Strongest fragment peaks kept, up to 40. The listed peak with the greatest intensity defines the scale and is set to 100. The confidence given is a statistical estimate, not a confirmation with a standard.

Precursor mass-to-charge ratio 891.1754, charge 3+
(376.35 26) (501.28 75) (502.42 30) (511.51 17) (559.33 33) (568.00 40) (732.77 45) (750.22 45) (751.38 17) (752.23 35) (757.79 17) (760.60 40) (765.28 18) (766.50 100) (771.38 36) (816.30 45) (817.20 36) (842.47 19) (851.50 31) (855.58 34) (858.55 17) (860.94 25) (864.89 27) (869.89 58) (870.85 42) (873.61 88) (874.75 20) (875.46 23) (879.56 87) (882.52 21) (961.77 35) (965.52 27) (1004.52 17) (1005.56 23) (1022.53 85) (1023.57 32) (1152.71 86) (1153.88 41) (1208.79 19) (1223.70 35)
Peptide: (+229.16)-TAVPPGLSSLPLTSVGNTGM(+15.99)K(+42.01)K(+229.16), 99%
Molecular formula: C112[13C]8H205N27[15N]2O36S | Monoisotopic mass: 2670.5032 Da | Mass error: +0.4 ppm | Bonds covered: 10 of 21 | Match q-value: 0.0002 | Precursor neutral mass: 2670.504 Da | Stretches of unproven order: T1-A2, P4-S8, S9-L10, P11-T13, S14-V15, G19-K21
Peak annotations:
y1	376.35
b3	501.28
b3 isotope	502.42
b13++	732.77
y20+++	757.79
y12++	760.60
y5	851.50
y14++	860.94
b18++	961.77
y6	965.52
y7-H2O	1004.52
y7-NH3	1005.56
y7	1022.53
y7 isotope	1023.57
b10	1152.71
b10 isotope	1153.88
y9	1208.79

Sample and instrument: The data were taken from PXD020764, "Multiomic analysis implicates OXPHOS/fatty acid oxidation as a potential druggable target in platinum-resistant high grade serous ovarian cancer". Species sampled: Homo sapiens. Conditions of this sample: material: cells; health: high grade serous ovarian cancer; extract: acetyl-lysine peptide enrichment (acetylome); multiplexed conditions: cell line pairs (platinum-sensitive and resistant), carboplatin 8 h, 24 h or vehicle, plus bridge channel. Digest: trypsin. Instrument: Orbitrap Fusion, CID. The fragment scans are low resolution (about ±0.5 m/z).